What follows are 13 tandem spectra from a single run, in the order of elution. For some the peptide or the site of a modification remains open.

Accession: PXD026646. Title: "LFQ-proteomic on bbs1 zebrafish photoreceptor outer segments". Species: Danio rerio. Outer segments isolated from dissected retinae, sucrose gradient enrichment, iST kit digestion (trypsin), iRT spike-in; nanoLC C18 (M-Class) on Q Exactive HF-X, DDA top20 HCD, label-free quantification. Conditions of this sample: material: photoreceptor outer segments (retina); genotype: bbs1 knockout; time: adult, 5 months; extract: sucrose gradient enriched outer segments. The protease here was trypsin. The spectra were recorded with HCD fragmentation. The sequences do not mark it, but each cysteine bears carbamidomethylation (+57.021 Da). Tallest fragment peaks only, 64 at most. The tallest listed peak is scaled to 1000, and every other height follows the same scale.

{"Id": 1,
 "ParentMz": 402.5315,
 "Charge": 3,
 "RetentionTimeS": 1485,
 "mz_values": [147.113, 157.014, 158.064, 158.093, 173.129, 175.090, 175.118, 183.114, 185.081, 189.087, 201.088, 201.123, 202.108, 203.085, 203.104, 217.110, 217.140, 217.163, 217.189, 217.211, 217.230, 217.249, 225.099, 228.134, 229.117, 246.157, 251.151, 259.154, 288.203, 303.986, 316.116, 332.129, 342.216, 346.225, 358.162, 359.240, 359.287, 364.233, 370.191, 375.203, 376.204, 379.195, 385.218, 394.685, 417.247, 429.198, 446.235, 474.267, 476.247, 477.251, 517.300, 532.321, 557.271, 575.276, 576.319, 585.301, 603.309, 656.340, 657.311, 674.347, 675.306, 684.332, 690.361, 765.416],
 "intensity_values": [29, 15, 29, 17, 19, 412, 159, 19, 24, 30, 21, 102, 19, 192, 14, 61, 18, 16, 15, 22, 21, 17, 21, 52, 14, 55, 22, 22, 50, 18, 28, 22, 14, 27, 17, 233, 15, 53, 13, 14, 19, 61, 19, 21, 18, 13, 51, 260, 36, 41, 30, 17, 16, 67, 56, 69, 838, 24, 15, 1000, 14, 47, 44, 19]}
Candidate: SESHFTPSSVK
Match confidence: probable
Fragment ions:
147.113 → y1
189.087 → a2
259.154 → y5^2+
517.300 → y5
765.416 → y7

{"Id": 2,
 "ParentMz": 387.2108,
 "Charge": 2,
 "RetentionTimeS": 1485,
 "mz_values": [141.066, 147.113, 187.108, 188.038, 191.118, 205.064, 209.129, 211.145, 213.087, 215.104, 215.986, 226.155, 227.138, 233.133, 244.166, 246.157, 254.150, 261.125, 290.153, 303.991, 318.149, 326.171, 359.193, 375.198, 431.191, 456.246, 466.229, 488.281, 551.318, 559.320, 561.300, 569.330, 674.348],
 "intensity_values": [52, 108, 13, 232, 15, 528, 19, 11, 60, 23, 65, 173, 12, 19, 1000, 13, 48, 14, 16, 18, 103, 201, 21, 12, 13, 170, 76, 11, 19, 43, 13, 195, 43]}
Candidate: VDALEAR
Match confidence: probable
Fragment ions:
187.108 → a2
215.104 → b2
246.157 → y2
375.198 → y3
488.281 → y4
559.320 → y5
674.348 → y6

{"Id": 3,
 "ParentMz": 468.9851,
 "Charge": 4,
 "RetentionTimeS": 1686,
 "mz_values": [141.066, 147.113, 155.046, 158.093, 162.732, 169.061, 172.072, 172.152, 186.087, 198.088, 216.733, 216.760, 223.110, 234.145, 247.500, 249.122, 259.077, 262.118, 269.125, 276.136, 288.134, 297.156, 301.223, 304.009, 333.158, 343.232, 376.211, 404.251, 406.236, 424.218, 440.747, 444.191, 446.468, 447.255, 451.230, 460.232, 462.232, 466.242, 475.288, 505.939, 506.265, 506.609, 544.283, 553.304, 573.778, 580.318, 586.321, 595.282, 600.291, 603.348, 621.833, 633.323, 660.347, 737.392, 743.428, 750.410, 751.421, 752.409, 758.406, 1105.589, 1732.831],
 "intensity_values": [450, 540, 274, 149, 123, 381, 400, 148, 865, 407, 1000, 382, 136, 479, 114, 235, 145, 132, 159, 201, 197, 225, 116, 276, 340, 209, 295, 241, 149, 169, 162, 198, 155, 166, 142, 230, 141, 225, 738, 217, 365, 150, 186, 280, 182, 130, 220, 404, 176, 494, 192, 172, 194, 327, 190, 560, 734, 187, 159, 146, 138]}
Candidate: GNADSSVHPQHGETLPVK
Match confidence: confident
Fragment ions:
147.113 → y1
155.046 → b2-NH3
172.072 → b2
343.232 → y3
440.747 → y8^2+
505.939 → y14^3+
544.283 → y15^3+
553.304 → y10^2+
621.833 → y11^2+
743.428 → y7
758.406 → y14^2+
1105.589 → y10

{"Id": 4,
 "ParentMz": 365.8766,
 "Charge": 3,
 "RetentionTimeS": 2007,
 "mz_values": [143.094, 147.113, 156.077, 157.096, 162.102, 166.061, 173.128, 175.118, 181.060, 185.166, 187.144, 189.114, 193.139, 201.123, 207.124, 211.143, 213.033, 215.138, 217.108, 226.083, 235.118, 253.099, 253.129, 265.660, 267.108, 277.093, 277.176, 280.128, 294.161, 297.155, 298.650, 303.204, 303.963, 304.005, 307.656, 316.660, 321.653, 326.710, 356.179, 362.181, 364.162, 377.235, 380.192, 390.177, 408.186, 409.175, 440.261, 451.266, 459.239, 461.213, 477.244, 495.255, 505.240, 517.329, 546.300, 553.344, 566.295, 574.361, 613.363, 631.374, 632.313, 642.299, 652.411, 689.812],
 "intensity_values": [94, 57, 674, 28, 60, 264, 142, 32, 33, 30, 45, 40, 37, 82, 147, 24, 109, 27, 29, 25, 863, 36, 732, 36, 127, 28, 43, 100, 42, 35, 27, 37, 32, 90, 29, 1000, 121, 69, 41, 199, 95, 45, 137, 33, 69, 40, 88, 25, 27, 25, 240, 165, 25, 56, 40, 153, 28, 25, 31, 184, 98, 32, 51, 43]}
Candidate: ENVTVLHGVK
Match confidence: probable
Fragment ions:
147.113 → y1
226.083 → b2-H2O
277.176 → y5^2+
303.204 → y3
326.710 → y6^2+
377.235 → y7^2+
440.261 → y4
553.344 → y5
652.411 → y6

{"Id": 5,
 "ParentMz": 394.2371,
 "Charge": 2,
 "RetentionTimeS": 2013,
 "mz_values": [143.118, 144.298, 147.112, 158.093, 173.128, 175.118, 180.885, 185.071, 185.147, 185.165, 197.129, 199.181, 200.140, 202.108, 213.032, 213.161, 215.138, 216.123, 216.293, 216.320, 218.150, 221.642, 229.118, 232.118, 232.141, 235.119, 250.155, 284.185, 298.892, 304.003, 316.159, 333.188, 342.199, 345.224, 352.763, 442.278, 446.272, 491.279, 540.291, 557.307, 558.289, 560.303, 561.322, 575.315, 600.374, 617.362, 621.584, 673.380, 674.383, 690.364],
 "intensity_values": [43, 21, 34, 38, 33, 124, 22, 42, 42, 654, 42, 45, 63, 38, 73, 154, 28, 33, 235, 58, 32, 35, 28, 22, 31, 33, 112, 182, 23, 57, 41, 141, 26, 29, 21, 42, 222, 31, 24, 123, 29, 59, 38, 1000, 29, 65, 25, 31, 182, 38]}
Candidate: LVEITGR
Match confidence: confident
Fragment ions:
158.093 → y1-NH3
175.118 → y1
185.165 → a2
197.129 → int. IT-H2O
213.161 → b2
215.138 → int. IT
229.118 → int. VE
232.141 → y2
316.159 → y3-NH3
333.188 → y3
342.199 → b3
446.272 → y4
557.307 → y5-H2O
558.289 → y5-NH3
575.315 → y5
674.383 → y6

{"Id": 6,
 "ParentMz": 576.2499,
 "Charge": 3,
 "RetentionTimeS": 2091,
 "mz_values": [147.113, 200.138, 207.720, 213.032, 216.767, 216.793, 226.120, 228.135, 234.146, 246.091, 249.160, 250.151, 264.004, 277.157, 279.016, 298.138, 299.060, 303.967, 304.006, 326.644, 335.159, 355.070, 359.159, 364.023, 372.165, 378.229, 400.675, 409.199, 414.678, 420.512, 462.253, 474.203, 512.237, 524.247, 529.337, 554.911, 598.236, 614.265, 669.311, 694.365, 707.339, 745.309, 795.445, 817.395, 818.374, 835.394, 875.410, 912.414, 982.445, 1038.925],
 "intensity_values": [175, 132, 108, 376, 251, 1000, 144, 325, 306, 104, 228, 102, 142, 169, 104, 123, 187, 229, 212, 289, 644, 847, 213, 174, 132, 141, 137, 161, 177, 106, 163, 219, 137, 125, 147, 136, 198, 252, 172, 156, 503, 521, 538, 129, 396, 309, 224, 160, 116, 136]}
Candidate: FSHGQGMM(+15.99)QMNDLSK
Match confidence: confident
Fragment ions:
147.113 → y1
234.146 → y2
372.165 → b3
409.199 → y7-H2O^2+
462.253 → y4
474.203 → int. MNDL
614.265 → b6
707.339 → y6
745.309 → b7
817.395 → y7-H2O
818.374 → y7-NH3
835.394 → y7
982.445 → y8

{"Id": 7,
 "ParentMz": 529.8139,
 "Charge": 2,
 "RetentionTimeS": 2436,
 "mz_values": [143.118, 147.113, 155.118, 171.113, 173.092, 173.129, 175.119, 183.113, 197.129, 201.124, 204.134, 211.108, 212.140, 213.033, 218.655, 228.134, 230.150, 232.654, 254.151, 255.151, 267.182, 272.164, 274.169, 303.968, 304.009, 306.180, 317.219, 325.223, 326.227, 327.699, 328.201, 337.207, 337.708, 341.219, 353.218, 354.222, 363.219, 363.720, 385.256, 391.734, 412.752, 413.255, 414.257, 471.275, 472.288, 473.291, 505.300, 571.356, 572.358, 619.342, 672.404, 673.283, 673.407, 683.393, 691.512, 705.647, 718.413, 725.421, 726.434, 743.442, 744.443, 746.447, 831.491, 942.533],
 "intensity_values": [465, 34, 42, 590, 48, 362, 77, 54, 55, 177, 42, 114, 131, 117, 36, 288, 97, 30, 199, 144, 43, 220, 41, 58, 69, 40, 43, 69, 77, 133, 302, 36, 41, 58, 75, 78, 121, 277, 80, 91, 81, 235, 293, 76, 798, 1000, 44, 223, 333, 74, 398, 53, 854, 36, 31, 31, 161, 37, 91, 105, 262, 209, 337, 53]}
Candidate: VQIVNSTLGK
Match confidence: probable
Fragment ions:
147.113 → y1
204.134 → y2
211.108 → b2-NH3
228.134 → b2
317.219 → y3
341.219 → b3
471.275 → y9-H2O^2+
505.300 → y5
619.342 → y6
718.413 → y7
831.491 → y8
942.533 → y9-NH3

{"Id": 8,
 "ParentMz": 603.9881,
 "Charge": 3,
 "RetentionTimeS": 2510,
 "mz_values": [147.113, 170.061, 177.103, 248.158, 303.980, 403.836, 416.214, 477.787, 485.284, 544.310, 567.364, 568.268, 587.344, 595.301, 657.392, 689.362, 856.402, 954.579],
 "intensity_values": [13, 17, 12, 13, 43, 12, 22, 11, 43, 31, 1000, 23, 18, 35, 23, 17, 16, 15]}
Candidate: IHNNVYDPSLIGDKPK
Match confidence: probable
Fragment ions:
147.113 → y1
477.787 → y9^2+
544.310 → y5
657.392 → y6
856.402 → b7
954.579 → y9

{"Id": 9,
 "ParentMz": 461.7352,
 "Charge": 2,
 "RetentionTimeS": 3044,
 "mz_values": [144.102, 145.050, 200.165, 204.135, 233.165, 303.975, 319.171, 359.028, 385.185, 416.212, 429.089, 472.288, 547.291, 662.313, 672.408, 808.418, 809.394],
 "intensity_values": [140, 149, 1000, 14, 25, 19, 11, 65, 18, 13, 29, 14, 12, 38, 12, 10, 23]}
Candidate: IFDIDSGR
Match confidence: probable
Fragment ions:
233.165 → a2
319.171 → y3
547.291 → y5
662.313 → y6
809.394 → y7

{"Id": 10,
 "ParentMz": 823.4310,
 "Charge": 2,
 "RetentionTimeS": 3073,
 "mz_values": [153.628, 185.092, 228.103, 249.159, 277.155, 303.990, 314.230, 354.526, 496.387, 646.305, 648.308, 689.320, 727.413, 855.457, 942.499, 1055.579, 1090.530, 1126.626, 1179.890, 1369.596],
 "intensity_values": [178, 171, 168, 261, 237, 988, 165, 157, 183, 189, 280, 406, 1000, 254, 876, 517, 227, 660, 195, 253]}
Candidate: VAM(+15.99)TTALSQPNLVER
Match confidence: probable
Fragment ions:
727.413 → y6
855.457 → y7
942.499 → y8
1055.579 → y9
1126.626 → y10

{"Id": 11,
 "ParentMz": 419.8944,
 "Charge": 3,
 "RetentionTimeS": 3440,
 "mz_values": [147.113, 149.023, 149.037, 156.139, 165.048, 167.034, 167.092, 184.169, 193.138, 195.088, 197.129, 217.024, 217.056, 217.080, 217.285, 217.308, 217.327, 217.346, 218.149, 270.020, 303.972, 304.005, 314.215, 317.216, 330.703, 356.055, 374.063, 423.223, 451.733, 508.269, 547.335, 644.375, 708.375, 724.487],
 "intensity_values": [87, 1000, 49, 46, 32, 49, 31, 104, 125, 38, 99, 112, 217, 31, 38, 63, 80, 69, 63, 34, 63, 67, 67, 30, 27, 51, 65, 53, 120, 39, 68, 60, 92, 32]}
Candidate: ELLGHMM(+15.99)IVAK
Match confidence: possible
Could also be: ELLGHM(+15.99)MIVAK (possible)
The peaks do not settle the modification site.
Fragment ions, taking the likeliest candidate:
147.113 → y1
218.149 → y2
317.216 → y3
423.223 → y7^2+
451.733 → y8^2+
508.269 → y9^2+
644.375 → y6-CH4SO
708.375 → y6

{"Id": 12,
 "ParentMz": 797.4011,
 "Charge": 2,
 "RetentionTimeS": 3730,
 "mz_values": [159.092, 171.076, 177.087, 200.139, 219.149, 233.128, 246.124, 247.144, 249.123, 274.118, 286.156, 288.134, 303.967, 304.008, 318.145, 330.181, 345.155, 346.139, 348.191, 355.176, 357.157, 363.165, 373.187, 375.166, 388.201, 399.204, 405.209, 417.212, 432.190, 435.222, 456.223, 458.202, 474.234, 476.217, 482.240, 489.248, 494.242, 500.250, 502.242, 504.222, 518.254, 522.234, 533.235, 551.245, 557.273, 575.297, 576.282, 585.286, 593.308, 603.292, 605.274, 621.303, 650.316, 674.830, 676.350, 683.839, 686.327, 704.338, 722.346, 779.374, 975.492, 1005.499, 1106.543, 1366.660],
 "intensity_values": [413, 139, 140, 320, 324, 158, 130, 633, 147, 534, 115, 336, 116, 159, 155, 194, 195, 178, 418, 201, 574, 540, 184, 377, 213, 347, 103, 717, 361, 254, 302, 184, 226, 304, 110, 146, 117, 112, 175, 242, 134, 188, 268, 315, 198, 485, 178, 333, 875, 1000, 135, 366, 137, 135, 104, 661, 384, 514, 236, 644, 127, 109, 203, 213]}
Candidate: NLPYTECVIVNSGK
Match confidence: probable
Fragment ions:
200.139 → a2
405.209 → y4
494.242 → y9-H2O^2+
674.830 → y12-H2O^2+
683.839 → y12^2+
1005.499 → y9
1106.543 → y10
1366.660 → y12

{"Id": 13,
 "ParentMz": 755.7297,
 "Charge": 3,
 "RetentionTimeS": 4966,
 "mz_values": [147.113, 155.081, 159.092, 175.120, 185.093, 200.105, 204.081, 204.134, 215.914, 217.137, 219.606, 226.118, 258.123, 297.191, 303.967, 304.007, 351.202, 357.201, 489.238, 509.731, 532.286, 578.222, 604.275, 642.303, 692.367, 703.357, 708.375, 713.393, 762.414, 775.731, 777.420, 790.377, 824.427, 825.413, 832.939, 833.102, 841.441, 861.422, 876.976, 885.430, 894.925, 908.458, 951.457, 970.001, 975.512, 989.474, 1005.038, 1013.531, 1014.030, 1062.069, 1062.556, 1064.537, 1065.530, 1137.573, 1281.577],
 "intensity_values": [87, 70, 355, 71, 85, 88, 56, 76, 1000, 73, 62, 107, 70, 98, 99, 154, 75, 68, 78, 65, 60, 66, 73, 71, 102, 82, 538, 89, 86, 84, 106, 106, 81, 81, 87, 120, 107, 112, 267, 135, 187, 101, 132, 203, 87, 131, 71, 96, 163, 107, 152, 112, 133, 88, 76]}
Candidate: AAPSWAQGILSAHNVAQTSLSR
Match confidence: probable
Fragment ions:
159.092 → imm. W
175.120 → y1
692.367 → y13^2+
708.375 → y20^3+
762.414 → y7
777.420 → y15^2+
832.939 → y16-NH3^2+
841.441 → y16^2+
876.976 → y17^2+
970.001 → y18^2+
975.512 → y9
1013.531 → y19^2+
1014.030 → y19^2+ M+1
1062.069 → y20^2+
1064.537 → b11-H2O
1065.530 → b11-NH3